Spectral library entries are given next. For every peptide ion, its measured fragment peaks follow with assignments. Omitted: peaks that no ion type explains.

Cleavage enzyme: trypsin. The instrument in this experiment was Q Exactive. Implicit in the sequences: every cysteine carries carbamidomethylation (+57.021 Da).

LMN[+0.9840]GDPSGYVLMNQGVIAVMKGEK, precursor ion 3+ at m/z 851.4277
101.072 <8%> = imm Q
104.053 <36%> = imm M
129.103 <57%> = y1-18
136.076 <36%> = imm Y
147.113 <20%> = y1
157.097 <10%> = internal-GV
173.056 <14%> = internal-N[+0.9840]G
217.138 <100%> = a2
242.114 <13%> = internal-PSG
245.132 <18%> = b2
288.084 <36%> = internal-N[+0.9840]GD
333.179 <24%> = y3
341.219 <7%> = internal-GVIA
405.177 <27%> = internal-PSGY
419.122 <19%> = internal-MN[+0.9840]GD
461.273 <29%> = y4
504.248 <22%> = internal-PSGYV
532.208 <8%> = b5
592.313 <53%> = y5
617.327 <17%> = internal-PSGYVL
691.381 <27%> = y6
762.423 <48%> = y7
875.511 <50%> = y8
1031.591 <36%> = y10
1035.437 <13%> = b10
1273.686 <24%> = y12
1404.719 <23%> = y13
1517.817 <10%> = y14
P(correct): 90%

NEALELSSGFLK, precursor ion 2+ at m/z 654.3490
102.056 <33%> = imm E
120.082 <55%> = imm F
129.103 <28%> = y1-18
130.087 <18%> = y1-17
147.113 <30%> = y1
157.134 <13%> = internal-AL-28
185.129 <10%> = internal-AL
215.139 <7%> = internal-LE-28
216.099 <53%> = a2
226.083 <25%> = b2-18
227.067 <14%> = b2-17
243.135 <16%> = internal-LE
244.094 <100%> = b2
260.197 <19%> = y2
292.129 <9%> = internal-SGF
298.104 <16%> = b3-17
315.130 <56%> = b3
379.163 <12%> = internal-SSGF
407.267 <8%> = y3
464.286 <13%> = y4
551.320 <12%> = y5
638.352 <33%> = y6
751.439 <28%> = y7
880.478 <30%> = y8
993.559 <19%> = y9
1064.601 <15%> = y10
P(correct): 99%